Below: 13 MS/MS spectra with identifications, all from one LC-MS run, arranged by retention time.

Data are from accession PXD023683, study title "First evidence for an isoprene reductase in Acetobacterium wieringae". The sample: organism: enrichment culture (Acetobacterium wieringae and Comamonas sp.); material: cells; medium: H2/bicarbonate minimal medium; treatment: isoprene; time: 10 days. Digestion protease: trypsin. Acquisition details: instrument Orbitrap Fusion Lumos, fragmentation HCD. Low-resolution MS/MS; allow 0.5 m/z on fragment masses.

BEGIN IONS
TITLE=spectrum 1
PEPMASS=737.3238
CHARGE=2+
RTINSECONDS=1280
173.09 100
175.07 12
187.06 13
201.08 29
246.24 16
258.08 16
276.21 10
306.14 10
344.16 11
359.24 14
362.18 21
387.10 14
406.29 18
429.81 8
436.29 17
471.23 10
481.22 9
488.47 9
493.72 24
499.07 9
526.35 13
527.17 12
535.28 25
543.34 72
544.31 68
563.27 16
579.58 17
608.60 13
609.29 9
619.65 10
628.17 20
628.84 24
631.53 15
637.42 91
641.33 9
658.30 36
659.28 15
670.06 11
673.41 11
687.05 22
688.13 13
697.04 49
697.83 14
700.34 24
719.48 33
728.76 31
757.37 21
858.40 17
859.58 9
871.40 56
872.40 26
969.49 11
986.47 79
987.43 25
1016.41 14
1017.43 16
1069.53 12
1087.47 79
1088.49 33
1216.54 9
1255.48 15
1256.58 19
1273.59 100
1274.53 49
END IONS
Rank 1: TVGETN(deam)NVDHC(cam)AR
Probability correct: 0.85
Alternatives: TVGETNN(deam)VDHC(cam)AR (0.15)
Too few site-determining ions to place the modification firmly.
Molecular formula: C57H92N20O24S; Bond coverage: 12 of 12; Measured neutral mass: 1472.633 Da; Stretches of unproven order: none
Fragment matches under the best match: 175.07: y1, 246.24: y2, 406.29: y3, 543.34: y4, 658.30: y5, 757.37: y6, 871.40: y7, 436.29: y7 2+, 986.47: y8, 493.72: y8 2+, 1087.47: y9, 1216.54: y10, 1273.59: y11, 637.42: y11 2+, 687.05: y12 2+, 201.08: b2, 258.08: b3, 387.10: b4, 700.34: b7-NH3, 173.09: a2, 359.24: a4, 728.76: precursor-H2O 2+, 659.28: y5 isotope, 872.40: y7 isotope, 987.43: y8 isotope, 1088.49: y9 isotope, 1274.53: y11 isotope

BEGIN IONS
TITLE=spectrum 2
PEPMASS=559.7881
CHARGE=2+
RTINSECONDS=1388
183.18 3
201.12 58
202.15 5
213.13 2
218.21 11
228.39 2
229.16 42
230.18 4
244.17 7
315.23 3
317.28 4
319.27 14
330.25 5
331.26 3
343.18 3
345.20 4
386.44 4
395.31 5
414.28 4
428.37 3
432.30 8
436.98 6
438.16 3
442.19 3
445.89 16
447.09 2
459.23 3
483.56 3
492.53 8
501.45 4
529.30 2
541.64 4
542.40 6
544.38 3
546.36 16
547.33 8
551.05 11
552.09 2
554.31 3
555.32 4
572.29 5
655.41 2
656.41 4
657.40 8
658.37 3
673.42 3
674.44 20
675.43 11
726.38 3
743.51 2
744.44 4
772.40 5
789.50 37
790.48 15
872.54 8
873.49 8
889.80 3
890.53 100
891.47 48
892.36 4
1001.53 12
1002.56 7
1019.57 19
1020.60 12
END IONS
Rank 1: VETNQN(deam)LTAK
Probability correct: 0.90
Alternatives: VETN(deam)QNLTAK (0.05)
Too few site-determining ions to place the modification firmly.
Molecular formula: C46H79N13O19; Bond coverage: 8 of 9; Measured neutral mass: 1117.562 Da; Stretches of unproven order: A9-K10
Fragment matches under the best match: 218.21: y2, 319.27: y3, 432.30: y4, 675.43: y6, 789.50: y7, 395.31: y7 2+, 890.53: y8, 445.89: y8 2+, 1019.57: y9, 229.16: b2, 330.25: b3, 572.29: b5, 414.28: y4-H2O, 529.30: y5-H2O, 657.40: y6-H2O, 872.54: y8-H2O, 1001.53: y9-H2O, 554.31: b5-H2O, 555.32: b5-NH3, 201.12: a2, 544.38: a5, 551.05: precursor-H2O 2+, 790.48: y7 isotope, 891.47: y8 isotope, 1020.60: y9 isotope

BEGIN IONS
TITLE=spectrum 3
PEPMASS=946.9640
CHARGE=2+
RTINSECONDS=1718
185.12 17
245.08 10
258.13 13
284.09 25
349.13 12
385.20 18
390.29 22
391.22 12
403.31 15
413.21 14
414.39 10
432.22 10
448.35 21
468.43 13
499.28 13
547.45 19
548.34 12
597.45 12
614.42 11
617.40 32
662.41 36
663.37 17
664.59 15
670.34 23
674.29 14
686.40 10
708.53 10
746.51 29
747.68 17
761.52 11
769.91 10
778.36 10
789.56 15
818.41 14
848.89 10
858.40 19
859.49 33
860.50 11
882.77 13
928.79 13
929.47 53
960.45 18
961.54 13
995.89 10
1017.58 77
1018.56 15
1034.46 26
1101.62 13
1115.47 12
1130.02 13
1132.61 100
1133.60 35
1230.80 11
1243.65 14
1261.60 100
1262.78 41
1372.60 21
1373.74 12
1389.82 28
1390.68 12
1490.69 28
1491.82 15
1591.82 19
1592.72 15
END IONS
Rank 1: TSITTQEN(deam)GTIENIQSR
Probability correct: 0.95
Alternatives: nothing close
Molecular formula: C76H129N23O33; Bond coverage: 12 of 16; Measured neutral mass: 1891.913 Da; Stretches of unproven order: T1-I3, Q15-R17
Fragment matches: 390.29: y3, 617.40: y5, 746.51: y6, 859.49: y7, 960.45: y8, 1017.58: y9, 1132.61: y10, 1261.60: y11, 1389.82: y12, 1490.69: y13, 1591.82: y14, 403.31: b4, 761.52: b7, 1034.46: b10, 1390.68: b13, 245.08: y2-NH3, 1243.65: y11-H2O, 385.20: b4-H2O, 614.42: b6-H2O, 858.40: b8-H2O, 1372.60: b13-H2O or y12-NH3, 747.68: y6 isotope, 860.50: y7 isotope, 961.54: y8 isotope, 1018.56: y9 isotope, 1133.60: y10 isotope, 1262.78: y11 isotope, 1491.82: y13 isotope, 1592.72: y14 isotope

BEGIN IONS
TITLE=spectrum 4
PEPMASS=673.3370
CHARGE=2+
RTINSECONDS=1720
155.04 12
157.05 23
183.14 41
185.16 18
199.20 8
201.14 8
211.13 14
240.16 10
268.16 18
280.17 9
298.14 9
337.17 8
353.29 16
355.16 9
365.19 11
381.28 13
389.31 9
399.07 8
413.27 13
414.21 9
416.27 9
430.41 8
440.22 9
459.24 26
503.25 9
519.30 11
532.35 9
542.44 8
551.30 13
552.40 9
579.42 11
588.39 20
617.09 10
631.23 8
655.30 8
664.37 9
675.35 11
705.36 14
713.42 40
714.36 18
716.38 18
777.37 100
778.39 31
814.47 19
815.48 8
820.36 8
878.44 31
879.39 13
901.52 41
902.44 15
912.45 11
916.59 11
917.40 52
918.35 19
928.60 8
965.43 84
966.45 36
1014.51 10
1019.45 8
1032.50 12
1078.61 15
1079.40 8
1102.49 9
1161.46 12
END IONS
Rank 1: IGPISTPEADM(ox)AK
Probability correct: 0.99
Alternatives: nothing close
Molecular formula: C57H96N14O21S; Bond coverage: 8 of 12; Measured neutral mass: 1344.659 Da; Stretches of unproven order: P7-E8, A9-D10, M11-K13
Fragment matches: 365.19: y3, 551.30: y5, 777.37: y7, 389.31: y7 2+, 878.44: y8, 965.43: y9, 1078.61: y10, 588.39: y11 2+, 617.09: y12 2+, 268.16: b3, 381.28: b4, 201.14: y2-NH3, 240.16: a3, 353.29: a4, 664.37: precursor-H2O 2+, 778.39: y7 isotope, 879.39: y8 isotope, 966.45: y9 isotope

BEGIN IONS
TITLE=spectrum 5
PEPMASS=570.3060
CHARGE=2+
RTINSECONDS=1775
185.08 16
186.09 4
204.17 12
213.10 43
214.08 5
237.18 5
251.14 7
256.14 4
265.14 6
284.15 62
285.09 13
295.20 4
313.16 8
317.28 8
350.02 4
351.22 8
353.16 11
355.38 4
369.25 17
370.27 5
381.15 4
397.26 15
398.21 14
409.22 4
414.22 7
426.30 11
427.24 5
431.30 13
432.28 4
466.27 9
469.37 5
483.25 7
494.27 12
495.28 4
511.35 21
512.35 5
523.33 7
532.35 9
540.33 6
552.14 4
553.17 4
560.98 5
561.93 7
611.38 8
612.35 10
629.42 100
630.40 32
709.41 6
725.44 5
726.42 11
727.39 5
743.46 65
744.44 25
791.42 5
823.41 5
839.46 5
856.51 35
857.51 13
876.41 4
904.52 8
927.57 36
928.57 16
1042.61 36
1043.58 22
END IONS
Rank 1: PDALNPTNLGK
Probability correct: 0.99
Alternatives: nothing close
Molecular formula: C49H82N14O17; Bond coverage: 9 of 10; Measured neutral mass: 1138.597 Da; Stretches of unproven order: G10-K11
Fragment matches: 204.17: y2, 317.28: y3, 431.30: y4, 532.35: y5, 629.42: y6, 743.46: y7, 856.51: y8, 927.57: y9, 1042.61: y10, 213.10: b2, 284.15: b3, 397.26: b4, 511.35: b5, 709.41: b7, 823.41: b8, 414.22: y4-NH3, 611.38: y6-H2O, 612.35: y6-NH3, 725.44: y7-H2O, 726.42: y7-NH3, 839.46: y8-NH3, 494.27: b5-NH3, 185.08: a2, 256.14: a3, 369.25: a4, 483.25: a5, 432.28: y4 isotope, 495.28: b5-NH3 isotope, 512.35: b5 isotope, 630.40: y6 isotope, 727.39: y7-NH3 isotope, 744.44: y7 isotope, 857.51: y8 isotope, 928.57: y9 isotope, 1043.58: y10 isotope

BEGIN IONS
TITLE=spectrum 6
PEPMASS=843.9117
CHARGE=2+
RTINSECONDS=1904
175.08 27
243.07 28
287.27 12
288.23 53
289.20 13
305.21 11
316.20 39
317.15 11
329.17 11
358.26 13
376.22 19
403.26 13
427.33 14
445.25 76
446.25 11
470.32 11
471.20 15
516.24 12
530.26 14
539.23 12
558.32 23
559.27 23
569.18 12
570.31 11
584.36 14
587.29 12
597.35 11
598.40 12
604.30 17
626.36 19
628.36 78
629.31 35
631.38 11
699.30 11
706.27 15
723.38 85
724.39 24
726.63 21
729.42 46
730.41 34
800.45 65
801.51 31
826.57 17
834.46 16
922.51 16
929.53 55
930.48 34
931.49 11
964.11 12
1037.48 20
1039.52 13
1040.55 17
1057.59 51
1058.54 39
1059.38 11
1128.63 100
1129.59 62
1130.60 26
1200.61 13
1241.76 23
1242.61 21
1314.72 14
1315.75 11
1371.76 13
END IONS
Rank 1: SDIEIAQ(deam)EATPQDIR
Probability correct: 0.95
Alternatives: nothing close
Molecular formula: C70H115N19O29; Bond coverage: 9 of 14; Measured neutral mass: 1685.809 Da; Stretches of unproven order: S1-I3, P11-Q12, D13-R15
Fragment matches: 403.26: y3, 628.36: y5, 729.42: y6, 800.45: y7, 929.53: y8, 1058.54: y9, 1129.59: y10, 1242.61: y11, 1371.76: y12, 316.20: b3, 445.25: b4, 558.32: b5, 1040.55: y9-H2O, 530.26: a5, 175.08: a2 or y1, 288.23: y2 or a3, 446.25: b4 isotope, 801.51: y7 isotope, 930.48: y8 isotope, 1059.38: y9 isotope, 1130.60: y10 isotope

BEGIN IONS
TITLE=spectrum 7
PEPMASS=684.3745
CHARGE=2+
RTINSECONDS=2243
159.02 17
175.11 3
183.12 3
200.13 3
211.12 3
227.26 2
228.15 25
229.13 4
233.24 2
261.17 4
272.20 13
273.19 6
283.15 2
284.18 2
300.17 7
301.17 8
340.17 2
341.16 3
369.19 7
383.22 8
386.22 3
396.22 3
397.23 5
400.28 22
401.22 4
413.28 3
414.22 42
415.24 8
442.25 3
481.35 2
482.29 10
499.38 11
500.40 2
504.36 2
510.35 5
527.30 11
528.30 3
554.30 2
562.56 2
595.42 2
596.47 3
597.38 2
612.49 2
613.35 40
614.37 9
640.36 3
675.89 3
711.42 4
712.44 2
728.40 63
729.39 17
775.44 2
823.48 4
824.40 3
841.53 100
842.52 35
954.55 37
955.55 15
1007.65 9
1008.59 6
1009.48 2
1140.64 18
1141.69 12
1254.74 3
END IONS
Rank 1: INWILN(deam)NVPGAR
Probability correct: 0.85
Alternatives: INWILNN(deam)VPGAR (0.10)
Too few site-determining ions to place the modification firmly.
Molecular formula: C62H98N18O17; Bond coverage: 9 of 11; Measured neutral mass: 1366.734 Da; Stretches of unproven order: P9-A11
Fragment matches under the best match: 175.11: y1, 400.28: y4, 499.38: y5, 613.35: y6, 728.40: y7, 841.53: y8, 954.55: y9, 1140.64: y10, 1254.74: y11, 228.15: b2, 414.22: b3, 527.30: b4, 640.36: b5, 383.22: y4-NH3, 481.35: y5-H2O, 482.29: y5-NH3, 711.42: y7-NH3, 823.48: y8-H2O, 211.12: b2-NH3, 396.22: b3-H2O, 397.23: b3-NH3, 510.35: b4-NH3, 200.13: a2, 386.22: a3, 612.49: a5, 159.02: immonium W, 401.22: y4 isotope, 415.24: b3 isotope, 500.40: y5 isotope, 528.30: b4 isotope, 614.37: y6 isotope, 712.44: y7-NH3 isotope, 729.39: y7 isotope, 842.52: y8 isotope, 955.55: y9 isotope, 1141.69: y10 isotope

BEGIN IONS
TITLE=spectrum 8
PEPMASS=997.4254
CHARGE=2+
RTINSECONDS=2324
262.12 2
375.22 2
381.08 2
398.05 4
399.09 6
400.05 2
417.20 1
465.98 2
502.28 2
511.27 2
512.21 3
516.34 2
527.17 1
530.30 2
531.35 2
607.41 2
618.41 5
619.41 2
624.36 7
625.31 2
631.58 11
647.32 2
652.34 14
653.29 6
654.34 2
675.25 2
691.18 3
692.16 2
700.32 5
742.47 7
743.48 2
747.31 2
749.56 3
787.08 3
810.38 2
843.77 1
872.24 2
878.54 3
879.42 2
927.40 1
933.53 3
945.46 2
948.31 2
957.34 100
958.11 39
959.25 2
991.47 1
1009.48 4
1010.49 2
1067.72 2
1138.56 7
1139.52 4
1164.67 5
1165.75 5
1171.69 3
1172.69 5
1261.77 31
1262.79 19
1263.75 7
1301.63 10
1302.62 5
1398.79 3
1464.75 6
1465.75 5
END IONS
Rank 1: EGN(deam)DLYYEMMESGVIDK
Probability correct: 0.85
Alternatives: nothing close
Molecular formula: C85H128N18O33S2; Bond coverage: 10 of 16; Measured neutral mass: 1992.836 Da; Stretches of unproven order: E1-D4, G13-V14, I15-K17
Fragment matches: 375.22: y3, 531.35: y5, 618.41: y6, 747.31: y7, 878.54: y8, 1009.48: y9, 1138.56: y10, 1301.63: y11, 1464.75: y12, 417.20: b4, 530.30: b5, 991.47: y9-H2O, 399.09: b4-H2O, 512.21: b5-H2O, 675.25: b6-H2O, 502.28: a5, 957.34: a8, 619.41: y6 isotope, 879.42: y8 isotope, 1010.49: y9 isotope, 1139.52: y10 isotope, 1302.62: y11 isotope, 1465.75: y12 isotope

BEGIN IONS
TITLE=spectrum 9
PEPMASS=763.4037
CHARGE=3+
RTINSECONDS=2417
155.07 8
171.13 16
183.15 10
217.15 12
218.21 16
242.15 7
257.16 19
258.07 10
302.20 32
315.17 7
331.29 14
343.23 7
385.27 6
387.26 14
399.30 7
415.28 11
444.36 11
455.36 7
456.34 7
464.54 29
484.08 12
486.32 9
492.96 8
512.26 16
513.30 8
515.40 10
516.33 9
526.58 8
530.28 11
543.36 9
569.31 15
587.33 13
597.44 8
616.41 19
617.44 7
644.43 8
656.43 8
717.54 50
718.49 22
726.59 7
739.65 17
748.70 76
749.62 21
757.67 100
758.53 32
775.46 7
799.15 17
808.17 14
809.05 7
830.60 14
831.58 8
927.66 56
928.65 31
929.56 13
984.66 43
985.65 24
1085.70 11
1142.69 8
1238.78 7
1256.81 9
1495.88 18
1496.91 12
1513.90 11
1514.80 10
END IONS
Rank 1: VAMITSATPGCGGGTGPITTALLAK
Probability correct: 0.98
Alternatives: nothing close
Molecular formula: C98H170N26O32S2; Bond coverage: 17 of 24; Measured neutral mass: 2287.189 Da; Stretches of unproven order: V1-A2, T5-A7, P9-C11, A24-K25
Fragment matches: 218.21: y2, 331.29: y3, 444.36: y4, 515.40: y5, 616.41: y6, 717.54: y7, 830.60: y8, 927.66: y9, 464.54: y9 2+, 984.66: y10, 492.96: y10 2+, 1085.70: y11, 543.36: y11 2+, 1142.69: y12, 1256.81: y14, 1513.90: y17, 808.17: y18 2+, 171.13: b2, 302.20: b3, 415.28: b4, 775.46: b8, 1238.78: y14-H2O, 1495.88: y17-H2O, 799.15: y18-H2O 2+, 656.43: b7-H2O, 387.26: a4, 617.44: y6 isotope, 718.49: y7 isotope, 831.58: y8 isotope, 928.65: y9 isotope, 985.65: y10 isotope, 1496.91: y17-H2O isotope, 1514.80: y17 isotope

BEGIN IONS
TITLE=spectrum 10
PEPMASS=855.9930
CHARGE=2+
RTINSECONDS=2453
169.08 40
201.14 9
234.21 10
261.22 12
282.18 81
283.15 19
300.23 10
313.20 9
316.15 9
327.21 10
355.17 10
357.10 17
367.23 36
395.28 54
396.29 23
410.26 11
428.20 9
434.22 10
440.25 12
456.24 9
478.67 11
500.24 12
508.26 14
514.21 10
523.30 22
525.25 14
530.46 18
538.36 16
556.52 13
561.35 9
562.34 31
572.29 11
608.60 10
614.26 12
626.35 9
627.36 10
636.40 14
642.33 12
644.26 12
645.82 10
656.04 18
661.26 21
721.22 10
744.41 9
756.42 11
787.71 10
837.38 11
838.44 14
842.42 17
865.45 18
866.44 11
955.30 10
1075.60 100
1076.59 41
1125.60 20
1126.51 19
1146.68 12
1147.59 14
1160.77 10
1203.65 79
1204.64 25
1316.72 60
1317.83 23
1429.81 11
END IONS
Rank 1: PALIIGAPIGFVGAAESK
Probability correct: 0.99
Alternatives: nothing close
Molecular formula: C80H131N19O22; Bond coverage: 11 of 17; Measured neutral mass: 1709.971 Da; Stretches of unproven order: P1-A2, P8-I9, G10-F11, G13-A14, A15-E16, S17-K18
Fragment matches: 234.21: y2, 434.22: y4, 562.34: y6, 661.26: y7, 865.45: y9, 1075.60: y11, 538.36: y11 2+, 1146.68: y12, 1203.65: y13, 1316.72: y14, 1429.81: y15, 169.08: b2, 282.18: b3, 395.28: b4, 508.26: b5, 636.40: b7, 367.23: a4, 866.44: y9 isotope, 1076.59: y11 isotope, 1204.64: y13 isotope, 1317.83: y14 isotope

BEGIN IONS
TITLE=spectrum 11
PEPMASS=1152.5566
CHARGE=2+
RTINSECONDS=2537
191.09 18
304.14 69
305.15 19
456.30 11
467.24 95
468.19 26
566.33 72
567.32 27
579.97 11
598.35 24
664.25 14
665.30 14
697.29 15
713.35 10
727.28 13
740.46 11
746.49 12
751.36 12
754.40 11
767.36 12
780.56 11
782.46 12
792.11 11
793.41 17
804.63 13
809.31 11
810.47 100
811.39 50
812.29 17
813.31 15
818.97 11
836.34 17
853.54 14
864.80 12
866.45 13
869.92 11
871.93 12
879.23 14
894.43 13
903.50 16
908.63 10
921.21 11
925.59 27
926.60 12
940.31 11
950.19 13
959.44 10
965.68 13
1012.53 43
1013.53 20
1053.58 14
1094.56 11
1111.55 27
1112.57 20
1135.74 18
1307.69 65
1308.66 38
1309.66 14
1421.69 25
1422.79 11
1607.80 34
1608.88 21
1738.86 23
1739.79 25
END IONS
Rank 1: (carb)-FLYVMGENPVVSDPDTNHVK
Probability correct: 0.90
Alternatives: nothing close
Molecular formula: C102H154N26O33S; Bond coverage: 15 of 19; Measured neutral mass: 2303.099 Da; Stretches of unproven order: T16-K20
Fragment matches: 598.35: y5, 713.35: y6, 810.47: y7, 925.59: y8, 1012.53: y9, 1111.55: y10, 1307.69: y12, 1421.69: y13, 1607.80: y15, 804.63: y15 2+, 1738.86: y16, 869.92: y16 2+, 191.09: b1, 304.14: b2, 467.24: b3, 566.33: b4, 697.29: b5, 754.40: b6, 1094.56: b9, 793.41: y7-NH3, 866.45: b7-NH3, 468.19: b3 isotope, 567.32: b4 isotope, 811.39: y7 isotope, 926.60: y8 isotope, 1013.53: y9 isotope, 1112.57: y10 isotope, 1308.66: y12 isotope, 1422.79: y13 isotope, 1608.88: y15 isotope, 1739.79: y16 isotope

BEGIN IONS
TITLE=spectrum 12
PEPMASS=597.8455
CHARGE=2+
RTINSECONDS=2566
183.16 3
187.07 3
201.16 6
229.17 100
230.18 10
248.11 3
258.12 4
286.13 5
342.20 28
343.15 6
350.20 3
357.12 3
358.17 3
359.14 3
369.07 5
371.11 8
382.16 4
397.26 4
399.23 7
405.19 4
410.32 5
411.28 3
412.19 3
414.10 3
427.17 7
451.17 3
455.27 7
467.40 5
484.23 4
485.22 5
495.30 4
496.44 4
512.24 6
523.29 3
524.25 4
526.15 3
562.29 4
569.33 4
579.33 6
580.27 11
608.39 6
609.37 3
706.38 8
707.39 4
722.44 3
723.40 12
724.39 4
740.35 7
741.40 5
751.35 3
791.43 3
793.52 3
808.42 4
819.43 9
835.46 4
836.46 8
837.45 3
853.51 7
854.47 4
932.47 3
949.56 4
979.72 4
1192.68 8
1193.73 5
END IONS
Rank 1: NNLINNGILPL
Probability correct: 0.99
Alternatives: nothing close
Molecular formula: C53H91N15O16; Bond coverage: 3 of 10; Measured neutral mass: 1193.676 Da; Stretches of unproven order: N1-N5, G7-L9, P10-L11
Fragment matches: 229.17: y2, 512.24: y5, 569.33: b5, 608.39: y6-H2O, 201.16: a2, 427.17: a4, 342.20: b3 or y3, 723.40: y7-NH3 or b7-NH3, 836.46: b8-NH3 or y8-NH3

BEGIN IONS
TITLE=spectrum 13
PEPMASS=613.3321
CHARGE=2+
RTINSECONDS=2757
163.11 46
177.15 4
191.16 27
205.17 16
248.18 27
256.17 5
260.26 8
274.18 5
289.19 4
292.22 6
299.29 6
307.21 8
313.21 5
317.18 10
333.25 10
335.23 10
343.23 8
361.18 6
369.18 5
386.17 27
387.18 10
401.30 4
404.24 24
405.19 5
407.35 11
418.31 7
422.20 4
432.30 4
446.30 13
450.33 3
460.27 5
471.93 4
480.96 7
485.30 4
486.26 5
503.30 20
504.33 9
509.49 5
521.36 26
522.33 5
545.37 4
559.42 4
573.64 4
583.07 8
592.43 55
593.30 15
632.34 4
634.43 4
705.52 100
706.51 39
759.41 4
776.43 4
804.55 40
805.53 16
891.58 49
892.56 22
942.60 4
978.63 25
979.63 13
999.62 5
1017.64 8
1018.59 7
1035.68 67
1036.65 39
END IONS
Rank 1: (carb)-FGSSVIANFIK
Probability correct: 0.90
Alternatives: nothing close
Molecular formula: C57H88N14O16; Bond coverage: 8 of 10; Measured neutral mass: 1224.650 Da; Stretches of unproven order: A7-N8, I10-K11
Fragment matches: 260.26: y2, 407.35: y3, 592.43: y5, 705.52: y6, 804.55: y7, 891.58: y8, 446.30: y8 2+, 978.63: y9, 1035.68: y10, 191.16: b1, 248.18: b2, 335.23: b3, 422.20: b4, 634.43: b6, 1017.64: y10-H2O, 317.18: b3-H2O, 404.24: b4-H2O, 163.11: a1, 307.21: a3, 503.30: b5-H2O or y4-H2O, 521.36: y4 or b5, 593.30: y5 isotope, 706.51: y6 isotope, 805.53: y7 isotope, 892.56: y8 isotope, 979.63: y9 isotope, 1036.65: y10 isotope